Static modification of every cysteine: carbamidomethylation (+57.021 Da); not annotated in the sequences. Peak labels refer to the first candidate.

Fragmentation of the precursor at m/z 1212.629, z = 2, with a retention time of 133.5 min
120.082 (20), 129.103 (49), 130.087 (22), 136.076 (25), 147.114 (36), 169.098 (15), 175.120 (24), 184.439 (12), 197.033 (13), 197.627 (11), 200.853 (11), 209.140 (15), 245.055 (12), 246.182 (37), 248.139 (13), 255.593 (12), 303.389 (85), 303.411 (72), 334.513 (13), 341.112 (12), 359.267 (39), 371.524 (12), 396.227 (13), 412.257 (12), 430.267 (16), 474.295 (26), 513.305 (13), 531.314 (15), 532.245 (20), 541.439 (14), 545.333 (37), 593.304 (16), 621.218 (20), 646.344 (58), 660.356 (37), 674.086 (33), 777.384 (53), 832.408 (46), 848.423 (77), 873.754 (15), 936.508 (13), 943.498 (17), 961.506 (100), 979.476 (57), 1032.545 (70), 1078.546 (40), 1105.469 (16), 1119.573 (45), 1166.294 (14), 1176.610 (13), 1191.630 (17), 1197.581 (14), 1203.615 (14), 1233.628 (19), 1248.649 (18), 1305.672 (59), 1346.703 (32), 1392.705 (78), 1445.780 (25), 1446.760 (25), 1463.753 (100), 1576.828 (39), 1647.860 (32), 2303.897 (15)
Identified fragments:
147.114,y1
246.182,y2
359.267,y3
474.295,y4
545.333,y5
660.356,y6
832.408,y8
979.476,y9
1078.546,y10
1191.630,y11
1248.649,y12
1305.672,y13
1392.705,y14
1463.753,y15
1576.828,y16
1647.860,y17
430.267,b4
531.314,b5
646.344,b6
777.384,b7
848.423,b8
961.506,b9
1032.545,b10
1119.573,b11
1233.628,b13
1346.703,b14
1445.780,b15
129.103,y1-H2O
130.087,y1-NH3
412.257,b4-H2O
513.305,b5-H2O
943.498,b9-H2O
1203.615,precursor-H2O++
120.082,immonium F
Best hit: KSTLTDMAIASGGIVFGDDADLVK 99%
Monoisotopic mass: 2423.2254 Da | Explained intensity: 69% | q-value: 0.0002 | Source protein: Heat shock protein 60A (Hsp60A, O02649) | Protein positions: 306-329 | Protein's organism: Drosophila melanogaster | Neutral mass: 2423.243 Da | Residues whose order the peaks leave open: K1-L4, G17-D18

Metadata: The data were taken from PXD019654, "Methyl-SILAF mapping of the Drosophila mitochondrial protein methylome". The sample was sourced from Drosophila melanogaster. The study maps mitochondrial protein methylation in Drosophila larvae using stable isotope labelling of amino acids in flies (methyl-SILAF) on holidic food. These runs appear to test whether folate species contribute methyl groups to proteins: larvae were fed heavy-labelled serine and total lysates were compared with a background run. enzyme=trypsin. Precursors were fragmented using HCD.